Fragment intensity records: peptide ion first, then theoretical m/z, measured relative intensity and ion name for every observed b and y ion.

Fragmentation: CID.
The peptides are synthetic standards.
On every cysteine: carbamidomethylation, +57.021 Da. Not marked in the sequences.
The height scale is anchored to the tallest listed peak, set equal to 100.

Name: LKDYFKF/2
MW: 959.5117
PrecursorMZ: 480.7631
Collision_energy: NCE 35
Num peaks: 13
166.086 17 y1+
242.186 20 b2+
294.181 9 y2+
357.213 11 b3+
398.224 18 b6++
424.221 36 y6++
441.250 9 y3+
520.277 5 b4+
604.313 19 y4+
667.345 22 b5+
719.340 100 y5+
795.440 33 b6+
847.435 8 y6+

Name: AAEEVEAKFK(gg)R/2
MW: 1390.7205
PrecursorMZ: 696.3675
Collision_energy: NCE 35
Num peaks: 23
272.124 7 b3+
382.232 4 y5++
401.167 22 b4+
417.257 23 y2+
446.754 5 y6++
496.288 21 y7++
500.235 16 b5+
560.809 32 y8++
564.325 98 y3+
609.312 1 b10++
625.330 36 y9++
629.278 14 b6+
660.849 24 y10++
692.420 10 y4+
700.315 4 b7+
763.457 83 y5+
828.410 4 b8+
892.500 100 y6+
975.478 9 b9+
991.568 36 y7+
1120.611 9 y8+
1217.616 12 b10+
1249.654 2 y9+

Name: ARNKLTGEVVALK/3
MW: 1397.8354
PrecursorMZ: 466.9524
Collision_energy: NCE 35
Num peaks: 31
147.113 6 y1+
171.598 5 b3++
215.655 4 y4++
228.146 12 b2+
235.645 2 b4++
260.197 8 y2+
265.189 2 y5++
292.187 37 b5++
329.710 4 y6++
331.234 23 y3+
342.711 88 b6++
358.221 8 y7++
371.222 13 b7++
408.745 36 y8++
430.302 66 y4+
435.743 44 b8++
470.283 3 b4+
485.277 31 b9++
529.371 68 y5+
534.812 23 b10++
570.330 27 b11++
583.367 40 b5+
586.356 8 y11++
626.872 17 b12++
658.413 29 y6+
664.406 2 y12++
684.415 15 b6+
715.435 100 y7+
741.437 4 b7+
816.483 44 y8+
870.479 4 b8+

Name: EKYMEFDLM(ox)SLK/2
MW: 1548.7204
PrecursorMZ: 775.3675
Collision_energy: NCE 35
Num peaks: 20
258.145 8 b2+
347.229 12 y3+
421.208 24 b3+
494.264 12 y4+
552.249 16 b4+
607.348 52 y5+
645.773 8 b10++
646.799 4 y10++
681.291 12 b5+
710.846 40 y11++
722.375 40 y6+
828.360 8 b6+
869.444 84 y7+
943.387 28 b7+
998.486 80 y8+
1056.471 4 b8+
1129.527 72 y9+
1203.506 4 b9+
1292.590 100 y10+
1403.622 8 b11+

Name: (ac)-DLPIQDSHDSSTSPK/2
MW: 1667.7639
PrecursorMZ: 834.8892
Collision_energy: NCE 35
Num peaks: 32
244.166 2 y2+
331.198 2 y3+
368.182 6 b3+
473.217 2 y9++
481.266 2 b4+
519.277 3 y5+
530.731 2 y10++
532.238 1 b9++
575.754 1 b10++
594.760 7 y11++
606.309 8 y6+
609.324 2 b5+
619.270 2 b11++
651.302 4 y12++
669.794 3 b12++
699.828 100 y13++
713.310 3 b13++
721.336 11 y7+
756.370 93 y14++
761.836 2 b14++
811.383 4 b7+
858.395 6 y8+
945.427 14 y9+
948.442 3 b8+
1060.454 21 y10+
1063.469 4 b9+
1150.501 2 b10+
1188.513 9 y11+
1237.533 3 b11+
1301.597 5 y12+
1398.650 4 y13+
1425.613 3 b13+

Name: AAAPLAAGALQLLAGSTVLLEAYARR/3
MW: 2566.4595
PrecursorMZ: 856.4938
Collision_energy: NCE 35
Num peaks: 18
424.255 12 b5+
495.293 25 b6+
496.288 6 y8++
566.330 25 b7+
623.351 6 b8+
668.373 25 y12++
694.388 6 b9+
703.891 6 y13++
760.433 19 y14++
807.472 12 b10+
816.975 19 y15++
881.005 19 y16++
937.547 25 y17++
973.065 25 y18++
1037.094 69 y20++
1072.613 100 y21++
1129.155 19 y22++
1177.681 62 y23++

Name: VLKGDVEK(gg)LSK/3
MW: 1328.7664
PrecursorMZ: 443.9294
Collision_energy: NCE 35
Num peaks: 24
147.113 8 y1+
213.160 17 b2+
234.145 38 y2+
257.155 2 b5++
295.187 10 y4++
306.689 5 b6++
341.255 3 b3+
347.229 41 y3+
359.708 5 y5++
371.211 17 b7++
409.243 90 y6++
466.756 4 y7++
492.280 28 b8++
495.267 8 y8++
513.303 47 b5+
548.822 58 b9++
559.314 100 y9++
589.367 51 y4+
592.338 20 b10++
612.372 22 b6+
615.856 93 y10++
718.409 11 y5+
741.414 13 b7+
989.526 2 y8+

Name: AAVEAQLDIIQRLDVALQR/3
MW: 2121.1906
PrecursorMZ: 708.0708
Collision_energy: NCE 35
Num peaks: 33
242.150 5 b3+
303.178 2 y2+
371.193 8 b4+
416.262 9 y3+
442.230 9 b5+
485.793 17 y8++
487.299 18 y4+
549.823 13 y9++
570.288 9 b6+
586.367 16 y5+
606.365 27 y10++
654.867 42 b12++
662.907 17 y11++
683.372 18 b7+
701.394 18 y6+
720.420 51 y12++
768.923 26 b14++
776.962 47 y13++
798.399 5 b8+
814.478 6 y7+
818.457 12 b15++
840.991 70 y14++
853.975 13 b16++
876.510 87 y15++
910.517 2 b17++
911.483 14 b9+
941.031 100 y16++
970.579 2 y8+
974.547 2 b18++
990.565 31 y17++
1024.567 6 b10+
1026.084 3 y18++
1152.626 3 b11+

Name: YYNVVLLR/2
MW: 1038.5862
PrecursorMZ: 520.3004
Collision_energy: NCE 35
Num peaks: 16
175.119 4 y1+
288.203 14 y2+
300.216 8 y5++
327.134 32 b2+
357.237 1 y6++
401.287 32 y3+
438.769 3 y7++
441.177 28 b3+
500.355 81 y4+
540.245 27 b4+
599.424 25 y5+
639.314 12 b5+
713.467 100 y6+
752.398 7 b6+
865.482 4 b7+
876.530 5 y7+

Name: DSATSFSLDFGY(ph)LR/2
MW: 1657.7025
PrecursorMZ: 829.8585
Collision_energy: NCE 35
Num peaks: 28
274.103 4 b3+
288.203 15 y2+
375.151 13 b4+
462.183 7 b5+
482.220 5 y7++
531.233 23 y3+
588.254 82 y4+
599.271 8 y9++
609.251 22 b6+
642.787 16 y10++
693.310 64 y11++
696.284 22 b7+
728.829 25 y12++
735.323 63 y5+
772.345 35 y13++
809.368 50 b8+
850.349 92 y6+
924.395 31 b9+
963.434 50 y7+
1050.466 100 y8+
1071.463 22 b10+
1128.484 18 b11+
1197.534 39 y9+
1284.566 40 y10+
1371.514 16 b12+
1385.614 8 y11+
1456.651 4 y12+
1484.598 9 b13+

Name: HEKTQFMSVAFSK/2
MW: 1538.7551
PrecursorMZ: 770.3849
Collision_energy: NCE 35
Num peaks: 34
234.145 9 y2+
267.109 56 b2+
319.679 2 y6++
381.213 24 y3+
385.199 3 y7++
386.193 5 b6++
395.204 18 b3+
451.713 5 b7++
452.250 39 y4+
458.733 2 y8++
495.229 8 b8++
496.251 9 b4+
522.763 5 y9++
544.763 8 b9++
551.319 11 y5+
573.287 6 y10++
580.282 12 b10++
624.310 29 b5+
637.334 29 y11++
638.351 42 y6+
653.816 11 b11++
697.332 23 b12++
701.855 56 y12++
902.419 23 b7+
916.460 35 y8+
989.451 14 b8+
1044.518 30 y9+
1088.519 27 b9+
1145.566 85 y10+
1159.556 26 b10+
1273.661 100 y11+
1306.625 23 b11+
1393.657 15 b12+
1402.703 11 y12+

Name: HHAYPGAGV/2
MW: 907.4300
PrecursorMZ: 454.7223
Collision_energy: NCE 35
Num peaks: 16
175.108 14 y2+
246.145 2 y3+
275.125 5 b2+
303.166 1 y4+
332.154 1 b6++
346.162 4 b3+
367.672 21 b7++
396.183 58 b8++
400.219 100 y5+
509.226 84 b4+
563.282 5 y6+
606.278 2 b5+
634.320 1 y7+
663.300 5 b6+
734.337 34 b7+
791.358 12 b8+